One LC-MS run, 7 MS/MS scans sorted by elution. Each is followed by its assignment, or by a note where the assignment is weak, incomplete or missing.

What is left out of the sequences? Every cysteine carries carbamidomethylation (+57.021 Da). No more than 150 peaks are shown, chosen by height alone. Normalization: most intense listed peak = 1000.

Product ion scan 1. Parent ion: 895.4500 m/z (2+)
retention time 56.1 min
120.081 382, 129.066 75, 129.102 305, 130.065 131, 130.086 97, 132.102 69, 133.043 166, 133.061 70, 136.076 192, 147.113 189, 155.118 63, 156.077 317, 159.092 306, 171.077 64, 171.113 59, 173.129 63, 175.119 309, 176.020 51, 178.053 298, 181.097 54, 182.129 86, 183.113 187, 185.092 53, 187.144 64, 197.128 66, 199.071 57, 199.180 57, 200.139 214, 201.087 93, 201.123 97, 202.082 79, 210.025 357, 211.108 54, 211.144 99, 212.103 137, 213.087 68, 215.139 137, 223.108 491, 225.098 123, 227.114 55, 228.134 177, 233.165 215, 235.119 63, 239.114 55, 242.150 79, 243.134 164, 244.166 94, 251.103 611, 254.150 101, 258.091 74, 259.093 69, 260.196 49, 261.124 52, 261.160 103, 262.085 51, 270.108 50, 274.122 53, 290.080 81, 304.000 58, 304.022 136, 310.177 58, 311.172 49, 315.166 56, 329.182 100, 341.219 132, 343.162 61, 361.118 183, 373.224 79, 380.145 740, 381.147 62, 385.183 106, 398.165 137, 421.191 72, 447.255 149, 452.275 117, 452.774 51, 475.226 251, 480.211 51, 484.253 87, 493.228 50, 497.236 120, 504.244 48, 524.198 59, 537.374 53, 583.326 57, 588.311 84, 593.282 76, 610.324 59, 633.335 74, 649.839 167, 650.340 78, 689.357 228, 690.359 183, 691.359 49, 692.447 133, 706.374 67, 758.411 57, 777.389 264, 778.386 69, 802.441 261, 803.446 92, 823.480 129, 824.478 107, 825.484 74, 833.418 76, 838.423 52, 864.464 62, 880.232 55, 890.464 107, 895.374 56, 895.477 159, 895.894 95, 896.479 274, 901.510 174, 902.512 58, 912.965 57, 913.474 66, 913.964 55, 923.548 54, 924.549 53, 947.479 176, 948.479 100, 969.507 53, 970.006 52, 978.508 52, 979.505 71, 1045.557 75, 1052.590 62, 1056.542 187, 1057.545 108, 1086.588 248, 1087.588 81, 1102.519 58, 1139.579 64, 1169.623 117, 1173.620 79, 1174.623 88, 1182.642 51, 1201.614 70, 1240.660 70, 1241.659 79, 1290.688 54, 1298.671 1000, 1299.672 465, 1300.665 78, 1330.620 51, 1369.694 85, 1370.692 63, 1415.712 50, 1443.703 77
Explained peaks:
- imm. F, 120.08
- y1, 132.10
- imm. C(cam), 133.04
- y2-H2O, 201.12
- a2, 233.17
- b2, 261.16
- y3-H2O, 329.18
- b3, 421.19
- b8, 947.48
- b8 M+1, 948.48
- y10, 1056.54
- y10 M+1, 1057.55
- y11, 1169.62
- y12, 1240.66
- y12 M+1, 1241.66
- b12, 1330.62
- y13, 1369.69
- y13 M+1, 1370.69
- a13, 1415.71
- b13, 1443.70
Peptide candidates:
* FLCEALGRPDGNLQSL, highly likely
Modified residues: only the fixed ones; Precursor error: +1.4 ppm; Explained intensity: 13%; Bond coverage: 9 of 15; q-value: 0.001; Cleavage: one end was not made by the enzyme; Residues whose order the peaks leave open: F1-L2, G7-R8, P9-N12, Q14-S15

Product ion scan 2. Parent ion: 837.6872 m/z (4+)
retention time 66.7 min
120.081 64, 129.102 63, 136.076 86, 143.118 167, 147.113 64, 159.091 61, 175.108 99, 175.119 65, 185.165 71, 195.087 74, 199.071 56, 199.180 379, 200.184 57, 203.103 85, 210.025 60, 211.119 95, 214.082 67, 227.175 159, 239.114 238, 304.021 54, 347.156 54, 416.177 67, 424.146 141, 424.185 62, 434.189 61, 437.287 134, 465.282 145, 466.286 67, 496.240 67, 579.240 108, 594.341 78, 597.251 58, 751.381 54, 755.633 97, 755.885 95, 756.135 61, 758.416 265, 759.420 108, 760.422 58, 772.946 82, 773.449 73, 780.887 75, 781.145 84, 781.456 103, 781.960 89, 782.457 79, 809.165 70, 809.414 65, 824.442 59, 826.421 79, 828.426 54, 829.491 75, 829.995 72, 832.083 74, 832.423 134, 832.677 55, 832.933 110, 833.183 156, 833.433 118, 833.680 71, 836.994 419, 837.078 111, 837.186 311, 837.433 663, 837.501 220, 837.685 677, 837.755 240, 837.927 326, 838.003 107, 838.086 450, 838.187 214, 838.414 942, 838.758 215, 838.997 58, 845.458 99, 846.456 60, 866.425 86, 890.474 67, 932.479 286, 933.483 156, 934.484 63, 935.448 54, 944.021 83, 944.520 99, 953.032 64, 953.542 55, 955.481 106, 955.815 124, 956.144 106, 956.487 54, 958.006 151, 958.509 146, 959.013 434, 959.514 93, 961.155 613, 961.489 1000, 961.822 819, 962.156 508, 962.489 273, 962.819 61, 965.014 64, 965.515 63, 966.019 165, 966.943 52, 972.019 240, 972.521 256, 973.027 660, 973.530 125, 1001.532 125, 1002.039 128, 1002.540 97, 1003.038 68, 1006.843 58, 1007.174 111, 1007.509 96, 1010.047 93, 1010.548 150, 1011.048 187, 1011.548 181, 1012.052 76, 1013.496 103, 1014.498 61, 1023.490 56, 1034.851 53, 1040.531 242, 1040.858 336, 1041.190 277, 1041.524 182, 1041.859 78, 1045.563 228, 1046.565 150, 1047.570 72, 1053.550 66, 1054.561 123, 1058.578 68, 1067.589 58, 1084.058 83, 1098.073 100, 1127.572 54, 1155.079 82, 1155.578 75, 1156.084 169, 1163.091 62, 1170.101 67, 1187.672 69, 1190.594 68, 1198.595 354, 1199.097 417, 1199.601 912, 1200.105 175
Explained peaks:
- imm. F, 120.08
- y1, 175.12
- a2, 199.18
- a2 M+1, 200.18
- b2, 227.18
- a4, 437.29
- b4, 465.28
- b4 M+1, 466.29
- y7, 758.42
- y7 M+1, 759.42
- y7 M+2, 760.42
- y29 4+, 809.41
- y8-NH3, 828.43
- parent-H2O 4+, 833.18
- parent-H2O 4+ M+1, 833.43
- parent-H2O 4+ M+2, 833.68
- parent 4+, 837.69
- y9, 932.48
- y9 M+1, 933.48
- y9 M+2, 934.48
- y10, 1045.56
- y10 M+1, 1046.57
- y10 M+2, 1047.57
Peptide candidates:
* IITHPNFNGNTLDNDIM[Oxidation]LIKLSSPATLNSR with a sodium ion in place of a proton (+21.982 Da); the site is not settled, about even

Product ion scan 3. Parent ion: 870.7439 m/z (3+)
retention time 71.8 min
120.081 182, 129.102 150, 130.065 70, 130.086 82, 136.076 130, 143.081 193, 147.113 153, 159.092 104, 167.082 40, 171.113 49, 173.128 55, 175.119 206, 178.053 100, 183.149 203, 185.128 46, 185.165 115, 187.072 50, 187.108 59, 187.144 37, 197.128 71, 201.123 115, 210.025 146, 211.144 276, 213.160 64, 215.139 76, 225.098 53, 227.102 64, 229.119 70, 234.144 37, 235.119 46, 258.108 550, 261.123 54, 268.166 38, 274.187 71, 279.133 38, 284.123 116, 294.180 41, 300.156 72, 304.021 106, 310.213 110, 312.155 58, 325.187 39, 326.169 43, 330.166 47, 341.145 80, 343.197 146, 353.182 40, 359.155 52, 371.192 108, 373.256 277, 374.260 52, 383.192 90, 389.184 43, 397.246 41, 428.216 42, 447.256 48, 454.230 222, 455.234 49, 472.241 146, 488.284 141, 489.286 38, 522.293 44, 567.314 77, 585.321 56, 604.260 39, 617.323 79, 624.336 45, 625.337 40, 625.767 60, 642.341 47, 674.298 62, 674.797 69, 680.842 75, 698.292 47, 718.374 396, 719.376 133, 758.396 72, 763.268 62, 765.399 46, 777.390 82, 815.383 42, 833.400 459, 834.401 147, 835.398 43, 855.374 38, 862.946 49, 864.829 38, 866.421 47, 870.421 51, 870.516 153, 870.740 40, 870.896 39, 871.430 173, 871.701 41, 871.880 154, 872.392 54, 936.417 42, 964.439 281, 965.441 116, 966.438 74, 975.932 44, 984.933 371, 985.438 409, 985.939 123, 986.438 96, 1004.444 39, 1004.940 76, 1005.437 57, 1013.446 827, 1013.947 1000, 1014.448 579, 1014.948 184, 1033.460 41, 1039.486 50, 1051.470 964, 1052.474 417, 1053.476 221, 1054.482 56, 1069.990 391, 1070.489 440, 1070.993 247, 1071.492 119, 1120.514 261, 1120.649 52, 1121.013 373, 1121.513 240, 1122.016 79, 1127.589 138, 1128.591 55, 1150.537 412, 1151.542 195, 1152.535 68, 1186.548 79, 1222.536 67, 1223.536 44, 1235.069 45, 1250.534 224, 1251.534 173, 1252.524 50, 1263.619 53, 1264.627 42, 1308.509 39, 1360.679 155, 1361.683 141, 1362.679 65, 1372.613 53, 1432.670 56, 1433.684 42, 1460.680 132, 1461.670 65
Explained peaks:
- b2, 143.08
- internal LG, 171.11
- y1, 175.12
- internal PL-CO, 183.15
- internal LV-CO, 185.17
- internal AD, 187.07
- internal VS, 187.11
- internal LT-CO, 187.14
- internal LT-H2O, 197.13
- internal DL-CO, 201.12
- internal PL, 211.14
- internal LV, 213.16
- internal LT, 215.14
- internal EP, 227.10
- internal DL, 229.12
- b3, 258.11
- internal LGP, 268.17
- y2, 274.19
- internal ADL, 300.16
- internal PLV, 310.21
- internal DLT-H2O, 312.16
- internal DLT, 330.17
- a4, 343.20
- b4-H2O, 353.18
- b4, 371.19
- y3, 373.26
- y3 M+1, 374.26
- internal PLVS, 397.25
- b5-H2O, 454.23
- b5-H2O M+1, 455.23
- b5, 472.24
- y4, 488.28
- y4 M+1, 489.29
- b6-H2O, 567.31
- b6, 585.32
- y5, 617.32
- b7-H2O, 624.34
- b7, 642.34
- y12 2+, 680.84
- y6, 718.37
- y6 M+1, 719.38
- y7-H2O, 815.38
- y7, 833.40
- y7 M+1, 834.40
- y7 M+2, 835.40
- parent 3+, 870.74
- y16 2+, 936.42
- y8, 964.44
- y8 M+1, 965.44
- y8 M+2, 966.44
- y17-H2O 2+, 975.93
- y17 2+, 984.93
- y17 2+ M+1, 985.44
- y17 2+ M+2, 985.94
- y17 2+ M+3, 986.44
- y18-H2O 2+, 1004.44
- y18-NH3 2+, 1004.94
- y18-NH3 2+ M+1, 1005.44
- y18 2+, 1013.45
- y18 2+ M+1, 1013.95
- y18 2+ M+2, 1014.45
- y18 2+ M+3, 1014.95
- y9-H2O, 1033.46
- y9, 1051.47
- y9 M+1, 1052.47
- y9 M+2, 1053.48
- y9 M+3, 1054.48
- y19 2+, 1069.99
- y19 2+ M+1, 1070.49
- y19 2+ M+2, 1070.99
- y19 2+ M+3, 1071.49
- y20 2+, 1120.51
- y20 2+ M+1, 1121.01
- y20 2+ M+2, 1121.51
- y20 2+ M+3, 1122.02
- y10, 1150.54
- y10 M+1, 1151.54
- y10 M+2, 1152.54
- a12, 1222.54
- a12 M+1, 1223.54
- b12, 1250.53
- b12 M+1, 1251.53
- y11, 1263.62
- y11 M+1, 1264.63
- y12, 1360.68
- y12 M+1, 1361.68
- y12 M+2, 1362.68
- a14, 1432.67
- a14 M+1, 1433.68
- b14, 1460.68
Peptide candidates:
* AADLTLGPEACEPLVSMDTEDVVR, carrying a sodium ion in place of a proton (+21.982 Da) at an undetermined site, highly likely

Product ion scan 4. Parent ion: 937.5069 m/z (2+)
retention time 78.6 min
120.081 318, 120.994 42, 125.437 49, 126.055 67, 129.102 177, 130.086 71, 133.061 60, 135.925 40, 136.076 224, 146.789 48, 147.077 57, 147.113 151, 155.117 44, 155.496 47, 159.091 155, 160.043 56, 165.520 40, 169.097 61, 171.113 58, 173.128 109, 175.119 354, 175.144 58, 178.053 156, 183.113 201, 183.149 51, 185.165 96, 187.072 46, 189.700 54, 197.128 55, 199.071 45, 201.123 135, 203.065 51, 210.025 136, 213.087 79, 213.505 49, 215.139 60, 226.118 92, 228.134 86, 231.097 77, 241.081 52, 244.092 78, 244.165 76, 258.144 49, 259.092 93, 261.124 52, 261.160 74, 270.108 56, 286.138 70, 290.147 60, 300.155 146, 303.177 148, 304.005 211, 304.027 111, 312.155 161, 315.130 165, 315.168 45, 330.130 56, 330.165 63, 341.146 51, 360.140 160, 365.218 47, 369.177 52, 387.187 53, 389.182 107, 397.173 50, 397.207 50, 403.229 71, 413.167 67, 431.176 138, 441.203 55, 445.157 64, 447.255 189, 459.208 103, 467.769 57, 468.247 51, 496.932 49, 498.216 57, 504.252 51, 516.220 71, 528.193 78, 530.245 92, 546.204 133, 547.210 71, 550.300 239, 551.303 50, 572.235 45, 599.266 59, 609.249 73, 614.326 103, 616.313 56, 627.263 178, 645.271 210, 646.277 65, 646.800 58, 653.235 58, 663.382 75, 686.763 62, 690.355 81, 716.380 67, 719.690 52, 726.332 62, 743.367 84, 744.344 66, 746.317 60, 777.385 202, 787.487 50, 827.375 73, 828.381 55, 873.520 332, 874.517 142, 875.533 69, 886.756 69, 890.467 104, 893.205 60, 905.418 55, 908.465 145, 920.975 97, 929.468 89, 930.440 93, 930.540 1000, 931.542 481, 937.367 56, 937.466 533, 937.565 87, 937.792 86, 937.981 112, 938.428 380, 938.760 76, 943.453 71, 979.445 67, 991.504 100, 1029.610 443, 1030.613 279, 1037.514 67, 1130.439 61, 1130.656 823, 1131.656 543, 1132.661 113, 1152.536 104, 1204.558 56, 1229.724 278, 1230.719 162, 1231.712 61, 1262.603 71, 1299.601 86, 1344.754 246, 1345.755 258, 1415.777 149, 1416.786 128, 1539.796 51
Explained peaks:
- imm. F, 120.08
- a2, 173.13
- y1, 175.12
- b2-H2O, 183.11
- internal AD, 187.07
- b2, 201.12
- internal TE-H2O, 213.09
- internal TE, 231.10
- internal EE-H2O, 241.08
- internal TVG, 258.14
- internal EE, 259.09
- internal IF, 261.16
- internal ADV, 286.14
- y2, 290.15
- b3-H2O, 312.16
- internal EEA, 330.13
- b3, 330.17
- internal TEE, 360.14
- internal ADVT, 387.19
- y3, 403.23
- internal TEEA, 431.18
- b4-H2O, 441.20
- internal EEAD, 445.16
- b4, 459.21
- b5, 530.25
- y4, 550.30
- y4 M+1, 551.30
- b6-H2O, 627.26
- b6, 645.27
- b6 M+1, 646.28
- y5, 663.38
- b7-H2O, 726.33
- b7, 744.34
- b8-H2O, 827.38
- b8-H2O M+1, 828.38
- y7, 873.52
- y7 M+1, 874.52
- y8, 930.54
- y8 M+1, 931.54
- y9, 1029.61
- y9 M+1, 1030.61
- y10, 1130.66
- y10 M+1, 1131.66
- y10 M+2, 1132.66
- y11, 1229.72
- y11 M+1, 1230.72
- y11 M+2, 1231.71
- y12, 1344.75
- y12 M+1, 1345.76
- y13, 1415.78
- y13 M+1, 1416.79
Peptide candidates:
* VTEEADVTVGPLIFLDR, highly likely
Modified residues: none; Precursor error: +8.5 ppm; Explained intensity: 51%; Bond coverage: 14 of 16; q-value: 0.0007; Cleavage: one end was not made by the enzyme; Residues whose order the peaks leave open: V1-T2, P11-L12

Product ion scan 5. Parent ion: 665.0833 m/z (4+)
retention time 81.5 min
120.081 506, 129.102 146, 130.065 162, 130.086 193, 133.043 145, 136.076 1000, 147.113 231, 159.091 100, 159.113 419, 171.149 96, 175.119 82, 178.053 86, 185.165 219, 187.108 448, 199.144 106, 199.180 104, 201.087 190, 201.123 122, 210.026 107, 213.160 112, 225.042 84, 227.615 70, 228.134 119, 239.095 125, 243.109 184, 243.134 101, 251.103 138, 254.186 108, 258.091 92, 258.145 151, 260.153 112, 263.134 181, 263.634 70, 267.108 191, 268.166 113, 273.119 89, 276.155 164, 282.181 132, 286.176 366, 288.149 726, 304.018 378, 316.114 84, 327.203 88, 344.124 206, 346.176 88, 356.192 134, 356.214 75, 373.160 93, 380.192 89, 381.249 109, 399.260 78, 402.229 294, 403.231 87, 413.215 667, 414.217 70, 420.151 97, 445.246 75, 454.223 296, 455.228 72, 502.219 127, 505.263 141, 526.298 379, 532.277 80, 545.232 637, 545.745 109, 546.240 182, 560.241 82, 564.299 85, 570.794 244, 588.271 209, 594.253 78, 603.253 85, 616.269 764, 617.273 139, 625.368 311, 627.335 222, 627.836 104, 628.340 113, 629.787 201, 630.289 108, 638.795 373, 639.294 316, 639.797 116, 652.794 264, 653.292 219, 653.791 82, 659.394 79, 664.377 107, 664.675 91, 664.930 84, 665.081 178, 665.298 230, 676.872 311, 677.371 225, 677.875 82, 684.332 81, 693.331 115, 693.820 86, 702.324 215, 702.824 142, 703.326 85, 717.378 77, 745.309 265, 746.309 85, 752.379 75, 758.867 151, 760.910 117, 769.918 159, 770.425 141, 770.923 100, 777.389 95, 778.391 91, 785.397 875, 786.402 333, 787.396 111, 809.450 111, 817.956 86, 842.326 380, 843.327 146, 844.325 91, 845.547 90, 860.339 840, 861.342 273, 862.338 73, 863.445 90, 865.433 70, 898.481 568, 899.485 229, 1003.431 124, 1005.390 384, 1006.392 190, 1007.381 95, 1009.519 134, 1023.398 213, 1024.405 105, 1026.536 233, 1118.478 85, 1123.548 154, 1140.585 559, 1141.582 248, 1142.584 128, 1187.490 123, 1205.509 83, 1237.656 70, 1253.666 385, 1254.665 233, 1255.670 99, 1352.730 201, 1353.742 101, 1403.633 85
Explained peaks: nothing assigned
Peptide candidates: not identified

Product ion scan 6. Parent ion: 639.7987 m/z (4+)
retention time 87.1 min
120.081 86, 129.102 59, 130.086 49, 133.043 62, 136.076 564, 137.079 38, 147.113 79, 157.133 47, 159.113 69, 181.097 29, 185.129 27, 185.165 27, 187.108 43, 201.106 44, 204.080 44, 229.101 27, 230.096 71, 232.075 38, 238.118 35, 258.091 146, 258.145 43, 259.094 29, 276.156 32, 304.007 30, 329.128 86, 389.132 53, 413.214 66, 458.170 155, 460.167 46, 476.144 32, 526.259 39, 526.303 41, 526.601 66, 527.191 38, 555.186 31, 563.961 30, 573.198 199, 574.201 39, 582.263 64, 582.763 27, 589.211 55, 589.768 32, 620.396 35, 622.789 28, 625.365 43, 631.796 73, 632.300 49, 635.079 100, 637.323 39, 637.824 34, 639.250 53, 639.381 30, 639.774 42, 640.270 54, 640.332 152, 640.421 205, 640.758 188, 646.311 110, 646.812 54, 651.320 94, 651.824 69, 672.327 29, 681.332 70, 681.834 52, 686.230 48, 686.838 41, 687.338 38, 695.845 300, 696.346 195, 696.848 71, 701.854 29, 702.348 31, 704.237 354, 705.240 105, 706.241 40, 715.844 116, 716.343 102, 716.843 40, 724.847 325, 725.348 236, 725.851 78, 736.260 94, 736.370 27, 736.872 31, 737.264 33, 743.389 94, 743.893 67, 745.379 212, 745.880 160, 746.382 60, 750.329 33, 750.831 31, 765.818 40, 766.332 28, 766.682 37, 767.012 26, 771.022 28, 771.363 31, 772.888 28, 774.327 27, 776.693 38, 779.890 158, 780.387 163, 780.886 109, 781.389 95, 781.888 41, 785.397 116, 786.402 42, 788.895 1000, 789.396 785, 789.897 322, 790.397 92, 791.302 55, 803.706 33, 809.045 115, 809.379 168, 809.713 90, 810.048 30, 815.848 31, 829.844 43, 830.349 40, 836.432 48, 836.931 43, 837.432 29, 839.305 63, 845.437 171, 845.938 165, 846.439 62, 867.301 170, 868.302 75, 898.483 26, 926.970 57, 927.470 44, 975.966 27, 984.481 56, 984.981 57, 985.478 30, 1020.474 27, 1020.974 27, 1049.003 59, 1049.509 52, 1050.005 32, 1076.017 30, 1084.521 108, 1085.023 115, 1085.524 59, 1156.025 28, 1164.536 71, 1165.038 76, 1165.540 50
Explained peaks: nothing assigned
Peptide candidates: no peptide assigned

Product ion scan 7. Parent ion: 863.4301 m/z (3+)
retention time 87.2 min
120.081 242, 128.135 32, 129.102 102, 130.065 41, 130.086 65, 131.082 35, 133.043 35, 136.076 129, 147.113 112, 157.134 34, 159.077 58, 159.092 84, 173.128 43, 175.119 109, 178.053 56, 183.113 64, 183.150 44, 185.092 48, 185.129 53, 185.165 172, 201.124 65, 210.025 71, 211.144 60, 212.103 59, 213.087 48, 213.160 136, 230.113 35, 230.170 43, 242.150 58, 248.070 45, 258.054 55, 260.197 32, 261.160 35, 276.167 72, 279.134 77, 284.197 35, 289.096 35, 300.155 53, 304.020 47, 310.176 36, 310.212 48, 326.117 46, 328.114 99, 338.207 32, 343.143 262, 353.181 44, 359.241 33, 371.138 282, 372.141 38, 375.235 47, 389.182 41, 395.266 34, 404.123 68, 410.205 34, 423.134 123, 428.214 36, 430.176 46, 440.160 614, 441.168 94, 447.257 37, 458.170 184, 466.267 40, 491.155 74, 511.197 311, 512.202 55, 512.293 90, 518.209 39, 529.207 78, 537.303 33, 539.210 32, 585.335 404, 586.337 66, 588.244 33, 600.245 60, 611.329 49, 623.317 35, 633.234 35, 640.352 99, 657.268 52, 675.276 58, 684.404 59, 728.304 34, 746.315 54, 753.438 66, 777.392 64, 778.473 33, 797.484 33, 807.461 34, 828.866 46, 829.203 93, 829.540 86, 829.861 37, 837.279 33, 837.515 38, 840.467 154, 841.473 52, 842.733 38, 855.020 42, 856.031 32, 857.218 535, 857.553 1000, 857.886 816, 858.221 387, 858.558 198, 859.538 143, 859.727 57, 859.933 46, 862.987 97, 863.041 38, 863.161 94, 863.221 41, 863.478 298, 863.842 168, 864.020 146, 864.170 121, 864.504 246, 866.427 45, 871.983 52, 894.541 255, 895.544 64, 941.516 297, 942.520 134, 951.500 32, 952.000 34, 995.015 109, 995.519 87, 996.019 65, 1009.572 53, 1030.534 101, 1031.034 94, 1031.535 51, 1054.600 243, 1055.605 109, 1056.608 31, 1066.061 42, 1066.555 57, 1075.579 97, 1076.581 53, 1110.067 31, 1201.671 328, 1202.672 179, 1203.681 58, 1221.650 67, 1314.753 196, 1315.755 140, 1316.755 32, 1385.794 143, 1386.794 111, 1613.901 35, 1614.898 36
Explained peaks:
- imm. F, 120.08
- internal SA-CO, 131.08
- a1, 133.04
- internal LA-CO, 157.13
- internal SA, 159.08
- internal LS-CO, 173.13
- y1, 175.12
- internal LS-H2O, 183.11
- internal LA, 185.13
- internal LS, 201.12
- internal SAA-H2O, 212.10
- internal SAA, 230.11
- internal IQ, 242.15
- internal SC, 248.07
- b2, 258.05
- internal LF, 261.16
- y2, 276.17
- internal CQ, 289.10
- internal DLA, 300.16
- a3, 343.14
- b3, 371.14
- b3 M+1, 372.14
- y3, 375.24
- internal CQD, 404.12
- internal QDLA, 428.21
- a4, 430.18
- b4-H2O, 440.16
- b4-H2O M+1, 441.17
- b4, 458.17
- internal SCQD, 491.16
- b5-H2O, 511.20
- b5-H2O M+1, 512.20
- y4, 512.29
- b5, 529.21
- b6, 600.25
- y5, 640.35
- y6, 753.44
- y14 2+, 807.46
- y7, 840.47
- y7 M+1, 841.47
- y8, 941.52
- y8 M+1, 942.52
- y16 2+, 951.50
- y16 2+ M+1, 952.00
- y17 2+, 995.02
- y17 2+ M+1, 995.52
- y17 2+ M+2, 996.02
- y18 2+, 1030.53
- y18 2+ M+1, 1031.03
- y18 2+ M+2, 1031.54
- y9, 1054.60
- y9 M+1, 1055.61
- y9 M+2, 1056.61
- y19 2+, 1066.06
- y19 2+ M+1, 1066.56
- y10, 1201.67
- y10 M+1, 1202.67
- y10 M+2, 1203.68
- y11, 1314.75
- y11 M+1, 1315.76
- y11 M+2, 1316.76
- y12, 1385.79
- y12 M+1, 1386.79
- y14, 1613.90
- y14 M+1, 1614.90
Peptide candidates:
* CN[Ammonia-loss]LSAASCQDLALFLTSIQHVTR, more likely than not

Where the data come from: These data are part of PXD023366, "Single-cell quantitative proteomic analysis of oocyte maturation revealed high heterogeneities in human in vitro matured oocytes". Organism of origin: Homo sapiens. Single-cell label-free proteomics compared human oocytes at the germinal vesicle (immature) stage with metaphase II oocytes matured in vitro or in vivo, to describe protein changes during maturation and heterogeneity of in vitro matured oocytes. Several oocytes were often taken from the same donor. Recorded for this sample: material: oocyte (single cell); time: germinal vesicle stage; treatment: none (immature). Cleavage enzyme: trypsin. Instrument = Q Exactive HF; fragmentation = HCD.